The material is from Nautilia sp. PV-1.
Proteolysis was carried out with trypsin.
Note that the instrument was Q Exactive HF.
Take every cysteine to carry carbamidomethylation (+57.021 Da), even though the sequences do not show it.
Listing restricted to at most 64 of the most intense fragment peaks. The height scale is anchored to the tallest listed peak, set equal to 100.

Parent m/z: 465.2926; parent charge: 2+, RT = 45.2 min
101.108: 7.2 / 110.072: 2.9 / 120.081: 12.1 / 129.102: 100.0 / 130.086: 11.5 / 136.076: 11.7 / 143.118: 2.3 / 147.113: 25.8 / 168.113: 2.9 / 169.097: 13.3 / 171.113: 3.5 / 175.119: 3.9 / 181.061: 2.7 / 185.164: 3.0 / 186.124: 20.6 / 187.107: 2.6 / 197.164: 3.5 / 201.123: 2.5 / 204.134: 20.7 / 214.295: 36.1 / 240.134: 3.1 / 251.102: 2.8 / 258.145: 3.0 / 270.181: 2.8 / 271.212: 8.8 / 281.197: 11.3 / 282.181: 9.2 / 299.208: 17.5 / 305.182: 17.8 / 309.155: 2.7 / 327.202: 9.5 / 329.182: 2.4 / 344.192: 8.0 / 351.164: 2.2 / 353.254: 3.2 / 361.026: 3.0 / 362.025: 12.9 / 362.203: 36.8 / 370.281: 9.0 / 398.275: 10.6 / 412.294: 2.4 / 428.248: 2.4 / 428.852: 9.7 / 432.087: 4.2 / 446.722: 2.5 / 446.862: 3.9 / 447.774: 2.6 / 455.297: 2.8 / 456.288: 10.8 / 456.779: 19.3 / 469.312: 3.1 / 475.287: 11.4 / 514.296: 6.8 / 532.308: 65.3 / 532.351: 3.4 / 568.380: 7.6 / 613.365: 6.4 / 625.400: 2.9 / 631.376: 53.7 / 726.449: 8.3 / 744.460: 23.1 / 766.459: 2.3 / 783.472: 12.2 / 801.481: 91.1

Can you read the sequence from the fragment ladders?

The uncharged mass of the precursor at m/z 465.2926 (2+) is 928.571 Da.

y ladder as read from the C-terminus, with water plus a proton (19.018) as the base:
y1 147.113: +128.095 = K
y2 204.134: +57.021 = G
y3 305.182: +101.048 = T
y4 362.203: +57.021 = G
y5 475.287: +113.084 = L/I
y6 532.308: +57.021 = G
y7 631.376: +99.068 = V
y8 744.460: +113.084 = L/I
y9 801.481: +57.021 = G
The gap from the last y ion to the whole peptide (MH+) is 128.10, which corresponds to K

The b series goes from the N-terminus, and its starting value is a proton (1.007):
b2 186.124: +185.117 = perhaps G + K (order unknown)
b3 299.208: +113.084 = L/I
b4 398.275: +99.067 = V
b5 455.297: +57.022 = G
b6 568.380: +113.083 = L/I
b7 625.400: +57.020 = G
b8 726.449: +101.049 = T
b9 783.472: +57.023 = G
MH+ less water exceeds the last b ion by 128.10, corresponding to K

Calculated mass 928.571 Da; matched peptide KGIVGIGTGK. Caveat: nothing in these steps tells L from I.

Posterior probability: 99%
Interpreted peaks: 101.108 a1+, 129.102 y1-H2O+, 130.086 y1-NH3+, 143.118 int GI-CO, 147.113 y1+, 168.113 b2-H2O+, 169.097 b2-NH3+, 171.113 int GI, 186.124 b2+, 187.107 y2-NH3+, 204.134 y2+, 258.145 y6-NH3++, 270.181 int GIV, 271.212 a3+, 281.197 b3-H2O+, 282.181 b3-NH3+, 299.208 b3+, 305.182 y3+, 327.202 int GIVG, 329.182 int GIGT, 344.192 y4-H2O+, 362.203 y4+, 370.281 a4+, 398.275 b4+, 455.297 b5+, 456.288 precursor-H2O++, 456.779 precursor-NH3++, 475.287 y5+, 514.296 y6-H2O+, 532.308 y6+, 568.380 b6+, 613.365 y7-H2O+, 625.400 b7+, 631.376 y7+, 726.449 b8+, 744.460 y8+, 783.472 b9+, 801.481 y9+